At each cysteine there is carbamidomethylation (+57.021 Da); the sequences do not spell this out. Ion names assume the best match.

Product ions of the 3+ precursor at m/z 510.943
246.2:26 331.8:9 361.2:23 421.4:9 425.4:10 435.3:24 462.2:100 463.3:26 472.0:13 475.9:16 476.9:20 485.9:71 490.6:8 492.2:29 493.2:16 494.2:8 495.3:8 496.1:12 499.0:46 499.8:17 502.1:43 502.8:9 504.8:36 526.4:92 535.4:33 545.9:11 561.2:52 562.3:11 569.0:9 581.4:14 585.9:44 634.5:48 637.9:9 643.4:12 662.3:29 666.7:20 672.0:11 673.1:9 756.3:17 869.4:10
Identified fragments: y2 +AR 246.2; y3 +D 361.2; y4 +T 462.2; y5 +V 561.2; y6 +T 662.3; y6++ 331.8; b8 756.3; b9 +L 869.4; b9++ 435.3; b10++ +T 485.9; b11++ +V 535.4; b12++ +T 585.9; b13++ +D 643.4; b10-H2O++ 476.9; b11-H2O++ 526.4; b13-H2O++ 634.5; precursor-H2O+++ 504.8; y4 iso1 463.3; y5 iso1 562.3
Call: KADLAAADLTVTDAR
Reliability: 99%
Close rivals: none
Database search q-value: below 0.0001
Observed mass: 1529.807 Da
Order not fixed by the main ion series: K1-D8, A14-R15

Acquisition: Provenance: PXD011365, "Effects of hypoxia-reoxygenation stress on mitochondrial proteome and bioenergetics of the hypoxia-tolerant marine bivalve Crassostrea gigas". This sample is of Magallana gigas origin. Conditions of this sample: material: gill mitochondria; extract: phosphoprotein-enriched mitochondrial proteins. Enzyme: trypsin. Fragment m/z values are accurate only to about 0.5.